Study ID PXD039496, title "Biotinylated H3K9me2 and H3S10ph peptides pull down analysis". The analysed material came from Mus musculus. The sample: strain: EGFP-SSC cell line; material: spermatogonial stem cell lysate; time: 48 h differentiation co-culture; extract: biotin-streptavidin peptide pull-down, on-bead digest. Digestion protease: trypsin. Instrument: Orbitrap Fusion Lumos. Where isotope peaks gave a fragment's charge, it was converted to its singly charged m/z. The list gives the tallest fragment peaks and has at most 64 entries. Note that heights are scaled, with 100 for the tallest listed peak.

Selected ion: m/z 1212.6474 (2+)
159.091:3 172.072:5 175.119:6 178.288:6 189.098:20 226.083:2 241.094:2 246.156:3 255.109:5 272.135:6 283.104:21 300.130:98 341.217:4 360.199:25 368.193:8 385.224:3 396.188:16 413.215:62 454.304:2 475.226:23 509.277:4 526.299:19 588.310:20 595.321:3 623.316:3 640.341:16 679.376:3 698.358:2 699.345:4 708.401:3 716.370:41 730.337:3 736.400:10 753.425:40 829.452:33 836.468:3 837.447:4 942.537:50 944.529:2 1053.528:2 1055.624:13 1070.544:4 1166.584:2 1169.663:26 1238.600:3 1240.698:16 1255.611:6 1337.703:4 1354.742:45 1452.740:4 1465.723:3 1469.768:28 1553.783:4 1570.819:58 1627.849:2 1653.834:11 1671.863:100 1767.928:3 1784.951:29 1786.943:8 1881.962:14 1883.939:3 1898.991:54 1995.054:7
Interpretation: [Carbamidomethyl]-NQILNLTTDNANILLQIDNAR [30%]
Precursor neutral mass: 2423.280 Da
What each peak is: b1 at 172.072; y1 at 175.119; y2 at 246.156; a2 at 272.135; b2-NH3 at 283.104; b2 at 300.130; int. ILN at 341.217; y3 at 360.199; a3 at 385.224; b3-NH3 at 396.188; b3 at 413.215; int. ILNL at 454.304; y4 at 475.226; b4-NH3 at 509.277; b4 at 526.299; y5 at 588.310; b5-NH3 at 623.316; b5 at 640.341; y6-H2O at 698.358; y6-NH3 at 699.345; y6 at 716.370; b6-NH3 at 736.400; b6 at 753.425; y7 at 829.452; b7-H2O at 836.468; b7-NH3 at 837.447; y8 at 942.537; b9-NH3 at 1053.528; y9 at 1055.624; b9 at 1070.544; b10-H2O at 1166.584; y10 at 1169.663; b11-NH3 at 1238.600; y11 at 1240.698; y12 at 1354.742; y13-NH3 at 1452.740; b13-NH3 at 1465.723; y13 at 1469.768; y14-NH3 at 1553.783; y14 at 1570.819; y15 at 1671.863; y16-NH3 at 1767.928; y16 at 1784.951; y17-NH3 at 1881.962; y17 at 1898.991; y18-NH3 at 1995.054